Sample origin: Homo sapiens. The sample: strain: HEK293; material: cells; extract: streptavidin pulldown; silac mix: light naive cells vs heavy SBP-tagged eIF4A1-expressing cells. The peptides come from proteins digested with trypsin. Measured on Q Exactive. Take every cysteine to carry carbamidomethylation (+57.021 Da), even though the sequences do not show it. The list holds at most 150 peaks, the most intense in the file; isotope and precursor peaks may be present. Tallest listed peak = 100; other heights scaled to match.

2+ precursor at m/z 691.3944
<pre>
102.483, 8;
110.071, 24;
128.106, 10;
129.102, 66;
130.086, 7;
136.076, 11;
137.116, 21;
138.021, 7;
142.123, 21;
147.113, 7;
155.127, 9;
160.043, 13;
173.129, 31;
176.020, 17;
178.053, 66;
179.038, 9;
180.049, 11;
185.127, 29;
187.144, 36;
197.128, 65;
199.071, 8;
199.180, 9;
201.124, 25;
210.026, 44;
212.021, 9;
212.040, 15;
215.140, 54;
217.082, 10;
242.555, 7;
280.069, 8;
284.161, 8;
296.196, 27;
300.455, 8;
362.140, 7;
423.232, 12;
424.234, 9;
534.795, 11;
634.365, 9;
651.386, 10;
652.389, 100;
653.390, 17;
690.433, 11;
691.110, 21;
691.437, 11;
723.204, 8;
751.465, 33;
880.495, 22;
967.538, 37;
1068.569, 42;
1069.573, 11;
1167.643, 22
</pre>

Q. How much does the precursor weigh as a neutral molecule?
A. 1380.774 Da, where the mass equals 2 times (m/z − 1.00728).

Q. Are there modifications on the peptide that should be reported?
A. Yes. Modification(s): a heavy SILAC label on K11 and a heavy SILAC label on R12.

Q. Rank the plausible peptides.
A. ITVTSEVPFSK[Label:13C(6)15N(2)]R[Label:13C(6)15N(4)] (0.99)

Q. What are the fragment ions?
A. 185.127 = y1 | 652.389 = y5 | 751.465 = y6 | 880.495 = y7 | 967.538 = y8 | 1068.569 = y9 | 534.795 = y9^2 | 1167.643 = y10 | 215.140 = b2 | 197.128 = b2-H2O | 296.196 = b3-H2O | 187.144 = a2 | 173.129 = int. TV-CO | 199.071 = int. SE-H2O | 201.124 = int. TV | 217.082 = int. SE | 653.390 = y5+i | 1069.573 = y9+i

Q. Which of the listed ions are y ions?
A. y1, y5, y6, y7, y8, y9 and y10.

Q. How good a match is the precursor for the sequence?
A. The theoretical m/z is 691.3939, which gives an error of +0.8 ppm.